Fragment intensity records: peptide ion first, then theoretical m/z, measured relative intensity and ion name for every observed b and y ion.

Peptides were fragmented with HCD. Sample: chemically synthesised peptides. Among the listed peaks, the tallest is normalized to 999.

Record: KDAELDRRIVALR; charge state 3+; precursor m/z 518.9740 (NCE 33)
[
442.30 : 999 y7++
175.12 : 400 y1
672.32 : 133 b6
364.25 : 100 y6++
244.13 : 67 b2
571.39 : 67 y5
656.40 : 67 y11++
713.91 : 67 y12++
458.31 : 33 y4
492.76 : 33 b8++
]

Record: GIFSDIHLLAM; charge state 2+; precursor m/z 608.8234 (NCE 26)
[
1046.53 : 999 y9
996.55 : 749 b9
221.10 : 729 y2
150.06 : 699 y1
899.47 : 629 y8
1067.59 : 519 b10
523.77 : 490 y9++
171.11 : 410 b2
883.47 : 300 b8
812.43 : 210 y7
318.18 : 170 b3
697.41 : 150 y6
584.32 : 140 y5
770.38 : 70 b7
405.21 : 50 b4
534.30 : 40 b10++
334.18 : 30 y3
442.24 : 30 b8++
498.78 : 30 b9++
633.32 : 30 b6
447.26 : 20 y4
520.24 : 20 b5
]

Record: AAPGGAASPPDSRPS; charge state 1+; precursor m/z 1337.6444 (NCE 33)
[
446.24 : 999 y4
755.37 : 120 y7
1135.55 : 100 b13
359.20 : 50 y3
203.10 : 40 y2
1195.57 : 30 y13
354.18 : 20 b5
583.28 : 20 b8
842.40 : 20 y8
1041.50 : 20 y11
1232.60 : 20 b14
425.21 : 10 b6
496.25 : 10 b7
984.47 : 10 y10
]

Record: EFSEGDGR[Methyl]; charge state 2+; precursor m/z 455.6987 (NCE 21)
[
418.20 : 999 y4
634.28 : 749 y6
317.64 : 410 y6++
547.25 : 290 y5
246.16 : 190 y2
277.12 : 170 b2
361.18 : 130 y3
391.18 : 40 y7++
364.15 : 30 b3
189.13 : 20 y1
274.13 : 20 y5++
781.35 : 20 y7
]

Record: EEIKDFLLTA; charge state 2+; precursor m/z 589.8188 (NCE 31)
[
191.10 : 999 y2
875.45 : 270 b7
988.53 : 180 b8
259.09 : 150 b2
762.37 : 120 b6
615.30 : 60 b5
]

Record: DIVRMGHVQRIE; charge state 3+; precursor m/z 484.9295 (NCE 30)
[
612.84 : 999 y10++
545.30 : 583 y4
644.37 : 500 y5
405.21 : 444 b7++
672.35 : 278 b6
809.41 : 194 b7
563.30 : 139 y9++
229.12 : 111 b2
484.29 : 111 b4
148.06 : 83 y1
417.25 : 83 y3
322.69 : 55 y5++
454.74 : 55 b8++
596.82 : 55 b10++
419.73 : 28 y7++
518.77 : 28 b9++
653.36 : 28 b11++
669.38 : 28 y11++
781.43 : 28 y6
]